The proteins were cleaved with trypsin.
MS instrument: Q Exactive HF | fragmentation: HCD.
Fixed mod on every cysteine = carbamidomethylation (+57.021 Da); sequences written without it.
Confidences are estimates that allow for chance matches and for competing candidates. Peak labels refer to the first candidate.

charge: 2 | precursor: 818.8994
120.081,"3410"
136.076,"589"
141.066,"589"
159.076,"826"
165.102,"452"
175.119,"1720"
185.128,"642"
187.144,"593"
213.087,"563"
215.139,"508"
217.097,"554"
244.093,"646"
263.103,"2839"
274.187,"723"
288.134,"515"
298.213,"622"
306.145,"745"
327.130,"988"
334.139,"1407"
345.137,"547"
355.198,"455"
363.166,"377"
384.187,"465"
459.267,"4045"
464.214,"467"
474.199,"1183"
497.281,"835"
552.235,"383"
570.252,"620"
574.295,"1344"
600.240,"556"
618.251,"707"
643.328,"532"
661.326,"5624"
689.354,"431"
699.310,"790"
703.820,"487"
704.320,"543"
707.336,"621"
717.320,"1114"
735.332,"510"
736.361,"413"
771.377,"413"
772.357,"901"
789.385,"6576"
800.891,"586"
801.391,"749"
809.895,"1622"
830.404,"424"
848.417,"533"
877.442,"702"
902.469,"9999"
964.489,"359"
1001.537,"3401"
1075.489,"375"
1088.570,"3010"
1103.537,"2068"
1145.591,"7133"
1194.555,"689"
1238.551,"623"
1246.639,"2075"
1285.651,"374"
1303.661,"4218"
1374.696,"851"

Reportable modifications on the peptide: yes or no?
Yes - deamidation on N2.

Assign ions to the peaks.
175.119 (y_1 +R), 274.187 (y_2 +V), 459.267 (y_4 +GQ), 574.295 (y_5 +D), 661.326 (y_6 +S), 789.385 (y_7 +Q), 902.469 (y_8 +L), 1001.537 (y_9 +V), 1088.570 (y_10 +S), 1145.591 (y_11 +G), 1246.639 (y_12 +T), 1303.661 (y_13 +G), 1374.696 (y_14 +A), 263.103 (b_2 +FN(+0.98)), 334.139 (b_3 +A), 735.332 (b_8), 848.417 (b_9 +L), 771.377 (y_7-H2O), 772.357 (y_7-NH3), 1285.651 (y_13-H2O), 736.361 (y_15-H2O^2), 474.199 (b_5-H2O), 618.251 (b_7-H2O), 717.320 (b_8-H2O), 830.404 (b_9-H2O), 306.145 (a_3), 707.336 (a_8), 809.895 (precursor-H2O^2), 141.066 (GT-H2O internal), 159.076 (GT internal), 244.093 (N(+0.98)AG internal), 120.081 (immonium F)

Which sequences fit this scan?
FN(+0.98)AGTGSVLQSDGQVR (almost certain)

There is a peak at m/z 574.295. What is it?
It is y_5 at m/z 574.295: the last 5 residues (DGQVR), charge 1+.

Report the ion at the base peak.
m/z 902.469 is identified as y_8, representing the last 8 residues (LQSDGQVR), charge 1+.